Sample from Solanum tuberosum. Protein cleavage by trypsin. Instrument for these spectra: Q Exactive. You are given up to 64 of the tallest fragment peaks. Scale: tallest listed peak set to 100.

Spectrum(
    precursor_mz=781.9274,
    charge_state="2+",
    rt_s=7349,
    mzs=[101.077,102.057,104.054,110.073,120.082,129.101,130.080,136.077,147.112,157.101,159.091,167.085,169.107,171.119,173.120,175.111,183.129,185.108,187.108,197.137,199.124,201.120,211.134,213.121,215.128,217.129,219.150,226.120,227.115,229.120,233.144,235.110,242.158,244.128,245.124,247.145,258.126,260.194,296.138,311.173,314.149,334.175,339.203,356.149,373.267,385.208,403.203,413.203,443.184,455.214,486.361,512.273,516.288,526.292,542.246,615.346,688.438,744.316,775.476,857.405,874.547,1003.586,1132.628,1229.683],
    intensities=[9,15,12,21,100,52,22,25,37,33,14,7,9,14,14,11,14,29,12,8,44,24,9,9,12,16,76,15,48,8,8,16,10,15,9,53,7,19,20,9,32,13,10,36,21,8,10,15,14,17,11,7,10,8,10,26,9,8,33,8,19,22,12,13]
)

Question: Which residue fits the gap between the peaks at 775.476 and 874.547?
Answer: They sit 99.071 apart, and that matches valine (V) (residue mass 99.068).

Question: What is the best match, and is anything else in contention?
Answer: VFSPEEVSAMILIK
Posterior probability: 99%
Next best: none in contention

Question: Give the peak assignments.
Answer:
104.05  Imm-M
120.08  Imm-F
129.10  y1-H2O
147.11  y1
219.15  a2
247.15  b2
260.19  y2
334.18  b3
403.20  SAMI internal
455.21  PEEV internal
486.36  y4
542.25  PEEVS internal
615.35  y11++
688.44  y6
775.48  y7
857.41  b8-H2O
874.55  y8
1003.59  y9
1132.63  y10
1229.68  y11

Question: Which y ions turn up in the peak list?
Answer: y1, y2, y4, y6, y7, y8, y9, y10 and y11.

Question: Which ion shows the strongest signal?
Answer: Ion Imm-F is the peak at m/z 120.082: the immonium ion of phenylalanine.

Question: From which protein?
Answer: Luminal-binding protein 5 (KY290_018304, A0ABQ7VFK1), residues 146 to 159; number of other genes with the same peptide: 1.